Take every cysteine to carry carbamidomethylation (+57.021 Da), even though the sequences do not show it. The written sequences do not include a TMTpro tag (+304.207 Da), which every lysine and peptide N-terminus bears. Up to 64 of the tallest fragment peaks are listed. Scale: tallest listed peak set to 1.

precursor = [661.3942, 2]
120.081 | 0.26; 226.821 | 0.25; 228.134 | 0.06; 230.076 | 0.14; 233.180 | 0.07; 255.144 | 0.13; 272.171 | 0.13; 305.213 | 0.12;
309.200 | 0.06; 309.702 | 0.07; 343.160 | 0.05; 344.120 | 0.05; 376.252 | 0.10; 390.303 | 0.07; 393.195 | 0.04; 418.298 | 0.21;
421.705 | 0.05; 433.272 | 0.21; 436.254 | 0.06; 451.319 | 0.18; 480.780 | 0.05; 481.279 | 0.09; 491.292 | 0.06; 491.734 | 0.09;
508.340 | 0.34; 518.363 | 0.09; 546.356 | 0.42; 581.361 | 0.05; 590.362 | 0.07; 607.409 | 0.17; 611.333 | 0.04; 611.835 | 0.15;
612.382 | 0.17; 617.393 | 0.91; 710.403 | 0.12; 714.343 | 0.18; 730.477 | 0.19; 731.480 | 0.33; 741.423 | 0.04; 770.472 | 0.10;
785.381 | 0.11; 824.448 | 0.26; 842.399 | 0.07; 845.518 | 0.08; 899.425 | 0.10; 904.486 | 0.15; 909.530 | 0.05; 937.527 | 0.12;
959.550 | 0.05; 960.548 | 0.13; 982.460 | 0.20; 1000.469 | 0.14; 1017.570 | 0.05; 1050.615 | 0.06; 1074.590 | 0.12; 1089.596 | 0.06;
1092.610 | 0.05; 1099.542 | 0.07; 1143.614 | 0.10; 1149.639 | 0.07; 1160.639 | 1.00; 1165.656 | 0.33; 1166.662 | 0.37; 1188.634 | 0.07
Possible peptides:
* IYENILPR 99%
Share of listed intensity explained: 17% | Precursor neutral mass: 1320.774 Da | Residues whose order the peaks leave open: P7-R8
Ion assignments:
120.081 | 0.26 none; 226.821 | 0.25 none; 228.134 | 0.06 none; 230.076 | 0.14 none; 233.180 | 0.07 none; 255.144 | 0.13 y2-NH3; 272.171 | 0.13 y2; 305.213 | 0.12 tag ion;
309.200 | 0.06 none; 309.702 | 0.07 none; 343.160 | 0.05 none; 344.120 | 0.05 none; 376.252 | 0.10 none; 390.303 | 0.07 a1; 393.195 | 0.04 none; 418.298 | 0.21 b1;
421.705 | 0.05 none; 433.272 | 0.21 none; 436.254 | 0.06 none; 451.319 | 0.18 none; 480.780 | 0.05 none; 481.279 | 0.09 none; 491.292 | 0.06 none; 491.734 | 0.09 none;
508.340 | 0.34 none; 518.363 | 0.09 none; 546.356 | 0.42 none; 581.361 | 0.05 b2; 590.362 | 0.07 none; 607.409 | 0.17 none; 611.333 | 0.04 none; 611.835 | 0.15 none;
612.382 | 0.17 y5; 617.393 | 0.91 none; 710.403 | 0.12 b3; 714.343 | 0.18 none; 730.477 | 0.19 none; 731.480 | 0.33 none; 741.423 | 0.04 y6; 770.472 | 0.10 none;
785.381 | 0.11 none; 824.448 | 0.26 b4; 842.399 | 0.07 none; 845.518 | 0.08 none; 899.425 | 0.10 none; 904.486 | 0.15 y7; 909.530 | 0.05 a5; 937.527 | 0.12 b5;
959.550 | 0.05 none; 960.548 | 0.13 none; 982.460 | 0.20 none; 1000.469 | 0.14 none; 1017.570 | 0.05 none; 1050.615 | 0.06 b6; 1074.590 | 0.12 none; 1089.596 | 0.06 none;
1092.610 | 0.05 none; 1099.542 | 0.07 none; 1143.614 | 0.10 none; 1149.639 | 0.07 none; 1160.639 | 1.00 none; 1165.656 | 0.33 none; 1166.662 | 0.37 none; 1188.634 | 0.07 none
Likely interfering peptide: MYDAGGTVIYVGK/3 at m/z 661.37, with y1 451.319, y2 508.340, y3 607.409, b3 714.343, y4 770.472, b4 785.381, b5 842.399, b6 899.425, b7 1000.469, b8 1099.542

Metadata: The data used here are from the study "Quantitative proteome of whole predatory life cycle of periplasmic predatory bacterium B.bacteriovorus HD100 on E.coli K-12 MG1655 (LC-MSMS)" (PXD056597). This one is from Bdellovibrio bacteriovorus HD100. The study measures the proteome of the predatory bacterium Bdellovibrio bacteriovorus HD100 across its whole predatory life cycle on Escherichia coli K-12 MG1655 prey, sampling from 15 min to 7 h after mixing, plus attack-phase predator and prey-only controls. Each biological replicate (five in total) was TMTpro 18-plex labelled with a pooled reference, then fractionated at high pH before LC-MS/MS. Sample details: strain: HD100 and K-12 MG1655; material: cell pellet; genotype: wild type; medium: Ca/HEPES buffer. Proteolysis: trypsin. Which instrument? Orbitrap Fusion Lumos.